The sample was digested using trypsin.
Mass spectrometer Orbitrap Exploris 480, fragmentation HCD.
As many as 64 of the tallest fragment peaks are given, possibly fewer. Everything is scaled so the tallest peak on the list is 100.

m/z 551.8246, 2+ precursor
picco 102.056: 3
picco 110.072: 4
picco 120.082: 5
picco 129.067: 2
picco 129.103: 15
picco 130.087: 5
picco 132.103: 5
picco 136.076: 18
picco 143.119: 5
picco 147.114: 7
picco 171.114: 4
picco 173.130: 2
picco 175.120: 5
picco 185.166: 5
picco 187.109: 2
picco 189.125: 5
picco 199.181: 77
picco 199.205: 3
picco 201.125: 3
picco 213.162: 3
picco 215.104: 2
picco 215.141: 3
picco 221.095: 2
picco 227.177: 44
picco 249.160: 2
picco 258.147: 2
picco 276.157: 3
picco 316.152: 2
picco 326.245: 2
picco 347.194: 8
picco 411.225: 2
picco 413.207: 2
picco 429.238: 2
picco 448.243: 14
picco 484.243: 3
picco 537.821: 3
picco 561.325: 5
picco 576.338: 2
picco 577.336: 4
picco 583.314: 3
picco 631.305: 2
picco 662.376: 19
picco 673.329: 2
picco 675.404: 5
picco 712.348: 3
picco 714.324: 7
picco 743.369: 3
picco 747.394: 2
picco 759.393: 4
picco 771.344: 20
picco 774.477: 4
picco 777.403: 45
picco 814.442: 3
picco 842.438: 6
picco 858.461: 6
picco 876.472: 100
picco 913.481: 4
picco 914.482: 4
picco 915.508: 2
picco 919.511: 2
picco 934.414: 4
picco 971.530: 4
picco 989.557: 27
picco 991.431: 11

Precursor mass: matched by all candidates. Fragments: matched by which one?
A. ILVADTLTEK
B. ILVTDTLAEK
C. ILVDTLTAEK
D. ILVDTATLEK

Candidate C, ILVDTLTAEK. Ion types: b and y; matched: 7 for A, 9 for B, 11 for C and 9 for D.

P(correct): 0.99
Ions assigned:
imm E	102.056
y1-H2O	129.103
y1-NH3	130.087
y1	147.114
int LV-CO	185.166
int VD-CO	187.109
a2	199.181
int LV	213.162
int VD	215.104
int TL	215.141
b2	227.177
y2-H2O	258.147
y2	276.157
int VDT	316.152
b3	326.245
y3	347.194
int LVDT	429.238
y4	448.243
y5	561.325
y6	662.376
y7-H2O	759.393
y7	777.403
y8-H2O	858.461
y8	876.472
y9	989.557
Probably mixed in: LGYGGGFYDR, charge 2, m/z 552.76; its peaks: b2 171.114, y1 175.120, y6 714.324, y7 771.344, y8 934.414, y9 991.431